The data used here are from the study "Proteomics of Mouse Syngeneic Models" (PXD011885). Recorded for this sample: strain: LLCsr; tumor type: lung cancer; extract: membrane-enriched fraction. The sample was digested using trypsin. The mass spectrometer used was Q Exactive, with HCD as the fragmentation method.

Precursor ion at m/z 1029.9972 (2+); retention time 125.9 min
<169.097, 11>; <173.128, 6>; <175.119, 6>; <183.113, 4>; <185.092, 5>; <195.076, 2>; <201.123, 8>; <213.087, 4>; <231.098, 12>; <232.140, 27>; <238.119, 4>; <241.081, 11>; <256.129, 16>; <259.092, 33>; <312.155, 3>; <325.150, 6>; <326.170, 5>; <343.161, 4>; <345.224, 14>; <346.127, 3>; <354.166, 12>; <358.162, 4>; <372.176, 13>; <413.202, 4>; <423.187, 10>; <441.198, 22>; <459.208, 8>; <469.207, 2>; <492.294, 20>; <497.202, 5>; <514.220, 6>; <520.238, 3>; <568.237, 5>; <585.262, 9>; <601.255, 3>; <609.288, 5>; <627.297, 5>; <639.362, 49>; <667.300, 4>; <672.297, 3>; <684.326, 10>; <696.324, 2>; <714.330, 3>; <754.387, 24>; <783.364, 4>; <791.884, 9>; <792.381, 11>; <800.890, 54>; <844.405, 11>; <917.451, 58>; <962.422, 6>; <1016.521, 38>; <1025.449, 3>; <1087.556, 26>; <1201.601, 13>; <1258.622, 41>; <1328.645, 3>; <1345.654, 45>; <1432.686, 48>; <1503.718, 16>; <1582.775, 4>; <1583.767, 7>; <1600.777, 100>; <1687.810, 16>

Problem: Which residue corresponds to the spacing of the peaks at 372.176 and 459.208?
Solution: The peaks are 87.032 apart, matching serine (S) with residue mass 87.032.

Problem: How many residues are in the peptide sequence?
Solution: The peptide is 19 residues long.

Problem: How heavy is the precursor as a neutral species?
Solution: That works out to 2057.980 Da: (m/z − 1.00728) × 2.

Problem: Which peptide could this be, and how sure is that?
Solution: EELSPASSGNAVYDFFIGR
Est. probability: 99%
Could also be: none

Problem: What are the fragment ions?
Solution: 169.097 [int. PA]; 173.128 [int. LS-CO]; 175.119 [y1]; 183.113 [int. LS-H2O]; 185.092 [int. SP]; 201.123 [int. LS]; 231.098 [a2]; 232.140 [y2]; 238.119 [int. SPA-H2O]; 241.081 [b2-H2O]; 256.129 [int. SPA]; 259.092 [b2]; 343.161 [int. SPAS]; 345.224 [y3]; 354.166 [b3-H2O]; 372.176 [b3]; 441.198 [b4-H2O]; 459.208 [b4]; 492.294 [y4]; 609.288 [b6-H2O]; 627.297 [b6]; 639.362 [y5]; 696.324 [b7-H2O]; 714.330 [b7]; 754.387 [y6]; 791.884 [y15-H2O++]; 792.381 [y15-NH3++]; 800.890 [y15++]; 844.405 [y16++]; 917.451 [y7]; 1016.521 [y8]; 1025.449 [b11-H2O]; 1087.556 [y9]; 1201.601 [y10]; 1258.622 [y11]; 1345.654 [y12]; 1432.686 [y13]; 1503.718 [y14]; 1582.775 [y15-H2O]; 1583.767 [y15-H2O iso1]; 1600.777 [y15]; 1687.810 [y16]

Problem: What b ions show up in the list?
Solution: b2, b3, b4, b6 and b7.